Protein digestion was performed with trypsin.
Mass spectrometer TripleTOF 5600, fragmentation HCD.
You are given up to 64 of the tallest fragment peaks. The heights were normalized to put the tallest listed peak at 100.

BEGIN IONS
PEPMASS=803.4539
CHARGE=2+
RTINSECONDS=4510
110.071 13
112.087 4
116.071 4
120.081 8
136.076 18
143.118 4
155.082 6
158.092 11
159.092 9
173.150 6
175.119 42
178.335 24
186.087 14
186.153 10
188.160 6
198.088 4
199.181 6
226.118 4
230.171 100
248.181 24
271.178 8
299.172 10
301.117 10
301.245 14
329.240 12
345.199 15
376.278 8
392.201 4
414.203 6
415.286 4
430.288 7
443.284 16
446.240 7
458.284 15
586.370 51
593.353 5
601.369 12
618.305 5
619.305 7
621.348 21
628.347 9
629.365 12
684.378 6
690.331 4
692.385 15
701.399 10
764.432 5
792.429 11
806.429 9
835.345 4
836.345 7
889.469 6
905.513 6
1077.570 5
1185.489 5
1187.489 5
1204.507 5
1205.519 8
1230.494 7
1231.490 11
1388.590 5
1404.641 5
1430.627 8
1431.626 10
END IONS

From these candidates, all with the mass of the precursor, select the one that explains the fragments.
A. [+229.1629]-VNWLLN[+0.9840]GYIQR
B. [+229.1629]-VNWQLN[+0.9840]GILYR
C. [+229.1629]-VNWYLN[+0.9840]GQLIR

Candidate C, [+229.1629]-VNWYLN[+0.9840]GQLIR. Looking at matched b and y ions, we get 4 for A, 4 for B and 9 for C.

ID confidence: 0.99
Interpreted peaks: 175.119 [y1], 586.370 [y5], 701.399 [y6], 329.240 [b1], 443.284 [b2], 629.365 [b3], 792.429 [b4], 905.513 [b5], 1077.570 [b7], 158.092 [y1-17], 271.178 [y2-17], 301.245 [a1], 415.286 [a2], 601.369 [a3], 764.432 [a4], 299.172 [GQL internal], 301.117 [N[+0.9840]GQ internal], 414.203 [LN[+0.9840]GQ internal], 112.087 [imm R-17], 136.076 [imm Y], 159.092 [imm W], 230.171 [cleaved tag]